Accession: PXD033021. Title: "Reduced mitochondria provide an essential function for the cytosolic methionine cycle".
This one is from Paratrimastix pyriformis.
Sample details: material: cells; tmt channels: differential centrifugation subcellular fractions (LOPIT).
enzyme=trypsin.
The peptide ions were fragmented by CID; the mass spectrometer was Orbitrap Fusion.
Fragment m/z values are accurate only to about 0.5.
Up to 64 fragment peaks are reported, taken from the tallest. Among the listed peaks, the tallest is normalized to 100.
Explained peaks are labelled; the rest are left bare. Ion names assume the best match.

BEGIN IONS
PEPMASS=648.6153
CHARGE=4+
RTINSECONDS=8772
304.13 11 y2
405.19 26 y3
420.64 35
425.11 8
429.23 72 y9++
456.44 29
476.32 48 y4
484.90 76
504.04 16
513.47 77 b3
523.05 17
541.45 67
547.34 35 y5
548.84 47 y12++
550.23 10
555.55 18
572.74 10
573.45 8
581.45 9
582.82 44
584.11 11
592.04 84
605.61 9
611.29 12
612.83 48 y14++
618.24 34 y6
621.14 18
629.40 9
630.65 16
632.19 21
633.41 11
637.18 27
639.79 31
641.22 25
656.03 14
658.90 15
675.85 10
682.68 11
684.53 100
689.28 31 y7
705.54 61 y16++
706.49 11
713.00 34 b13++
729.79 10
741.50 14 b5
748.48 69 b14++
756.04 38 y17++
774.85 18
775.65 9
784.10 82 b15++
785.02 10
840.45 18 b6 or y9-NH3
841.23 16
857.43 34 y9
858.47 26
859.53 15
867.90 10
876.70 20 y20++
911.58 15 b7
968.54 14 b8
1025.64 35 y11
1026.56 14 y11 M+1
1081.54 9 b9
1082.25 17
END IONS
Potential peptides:
  [+229.1629]-VALDIVAGLTQGGAAPAPAAAAATER | secure
Modifications: a TMT 6/10/11-plex tag on the N-terminus | Elemental formula: C110[13C]4H192N31[15N]O36 | Intensity explained: 49% | Bond coverage: 18 of 25 | Source protein: NAD(P) transhydrogenase, mitochondrial (PAPYR_8461, B0F474) | Protein positions: 489-514 | Organism: Paratrimastix pyriformis | Observed mass: 2590.432 Da